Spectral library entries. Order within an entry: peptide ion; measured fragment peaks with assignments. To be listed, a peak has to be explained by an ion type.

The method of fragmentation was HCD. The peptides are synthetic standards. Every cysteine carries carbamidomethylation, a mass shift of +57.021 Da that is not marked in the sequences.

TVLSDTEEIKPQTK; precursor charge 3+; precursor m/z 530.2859
[173.129, 362] [a2]
[201.123, 214] [b2]
[314.208, 14] [b3]
[463.581, 17] [y12³⁺]
[473.272, 36] [y4]
[537.296, 25] [y9²⁺]
[594.809, 41] [y10²⁺]
[601.367, 19] [y5]
[638.325, 208] [y11²⁺]
[685.863, 36] [y12-H2O²⁺]
[694.867, 999] [y12²⁺]
[714.452, 11] [y6]
[744.402, 19] [y13²⁺]
[843.494, 11] [y7]
Conf.: 99%

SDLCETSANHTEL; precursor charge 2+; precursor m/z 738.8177
[133.043, 80] [immonium C(cam)]
[203.066, 116] [b2]
[231.097, 47] [internal-ET]
[243.134, 115] [y2-H2O]
[261.143, 60] [y2]
[274.122, 104] [internal-LC]
[288.156, 52] [a3]
[290.081, 97] [internal-CE]
[316.150, 388] [b3]
[362.192, 69] [y3]
[391.129, 43] [internal-CET]
[403.167, 59] [internal-LCE]
[448.186, 126] [a4]
[476.181, 377] [b4]
[499.251, 155] [y4]
[572.241, 265] [y10-H2O²⁺]
[577.231, 67] [a5]
[581.246, 524] [y10²⁺]
[587.214, 75] [b5-H2O]
[599.743, 47] [b11-H2O²⁺]
[605.224, 358] [b5]
[608.747, 92] [b11²⁺]
[613.294, 310] [y5]
[628.782, 135] [y11-H2O²⁺]
[637.788, 788] [y11²⁺]
[664.264, 335] [b12-H2O²⁺]
[673.270, 999] [b12²⁺]
[678.272, 47] [a6]
[684.332, 360] [y6]
[688.261, 160] [b6-H2O]
[706.272, 317] [b6]
[729.812, 799] [parent-H2O²⁺]
[753.354, 51] [y7-H2O]
[771.364, 834] [y7]
[775.295, 103] [b7-H2O]
[793.301, 94] [b7]
[846.333, 94] [b8-H2O]
[854.402, 69] [y8-H2O]
[864.344, 77] [b8]
[872.411, 939] [y8]
[983.440, 142] [y9-H2O]
[1001.454, 847] [y9]
[1115.441, 89] [b10]
[1143.474, 76] [y10-H2O]
[1144.457, 63] [y10-NH3]
[1161.484, 705] [y10]
[1216.490, 137] [b11]
[1274.569, 89] [y11]
[1345.532, 58] [b12]
Conf.: 99%